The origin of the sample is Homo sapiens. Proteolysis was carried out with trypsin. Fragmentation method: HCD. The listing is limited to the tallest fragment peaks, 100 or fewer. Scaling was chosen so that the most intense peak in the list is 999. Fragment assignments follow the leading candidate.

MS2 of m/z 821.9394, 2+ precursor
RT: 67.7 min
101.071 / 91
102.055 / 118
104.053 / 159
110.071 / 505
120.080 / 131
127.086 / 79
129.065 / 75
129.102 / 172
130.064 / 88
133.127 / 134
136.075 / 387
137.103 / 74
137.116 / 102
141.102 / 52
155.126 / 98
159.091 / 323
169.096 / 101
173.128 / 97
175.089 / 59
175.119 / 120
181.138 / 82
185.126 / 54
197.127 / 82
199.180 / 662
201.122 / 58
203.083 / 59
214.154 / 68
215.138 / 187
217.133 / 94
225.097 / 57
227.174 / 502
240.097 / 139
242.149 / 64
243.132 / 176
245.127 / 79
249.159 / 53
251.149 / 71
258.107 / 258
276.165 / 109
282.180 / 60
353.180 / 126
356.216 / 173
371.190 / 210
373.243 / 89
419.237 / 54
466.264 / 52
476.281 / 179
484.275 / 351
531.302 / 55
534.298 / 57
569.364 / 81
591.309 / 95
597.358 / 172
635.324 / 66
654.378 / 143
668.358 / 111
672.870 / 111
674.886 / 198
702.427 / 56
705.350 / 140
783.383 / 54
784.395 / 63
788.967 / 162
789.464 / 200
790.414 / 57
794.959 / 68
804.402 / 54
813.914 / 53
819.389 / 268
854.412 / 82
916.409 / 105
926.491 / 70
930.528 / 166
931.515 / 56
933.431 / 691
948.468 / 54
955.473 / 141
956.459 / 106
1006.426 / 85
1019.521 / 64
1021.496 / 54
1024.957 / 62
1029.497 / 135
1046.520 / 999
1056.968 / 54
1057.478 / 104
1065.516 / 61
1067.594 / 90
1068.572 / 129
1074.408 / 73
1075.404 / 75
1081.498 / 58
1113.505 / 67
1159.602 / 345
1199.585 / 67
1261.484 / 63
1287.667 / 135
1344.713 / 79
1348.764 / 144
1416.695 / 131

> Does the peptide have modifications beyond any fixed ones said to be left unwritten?
The answer is no.

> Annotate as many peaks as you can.
mz,ion
175.119,y(1)+ +R
276.165,y(2)+ +T
476.281,y(4)+ +SL
591.309,y(5)+ +D
705.350,y(6)+ +N
819.389,y(7)+ +N
933.431,y(8)+ +N
1046.520,y(9)+ +L
1159.602,y(10)+ +I
1287.667,y(11)+ +Q
1416.695,y(12)+ +E
227.174,b(2)+ +LL
356.216,b(3)+ +E
484.275,b(4)+ +Q
597.358,b(5)+ +I
916.409,y(8)-NH3+
1029.497,y(9)-NH3+
635.324,y(11)-H2O++
466.264,b(4)-H2O+
199.180,a(2)+
569.364,a(5)+
353.180,int(LEQ-H2O)
371.190,int(LEQ)
101.071,imm. Q
102.055,imm. E

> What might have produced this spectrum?
LLEQILNNNDSLTR
Chance of being right: 0.99

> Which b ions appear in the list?
b2, b3, b4 and b5.

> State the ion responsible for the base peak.
m/z: 1046.520 | Ion: y(9)+ | Description: the last 9 residues (LNNNDSLTR), charge 1+

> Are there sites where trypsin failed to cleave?
No missed cleavages.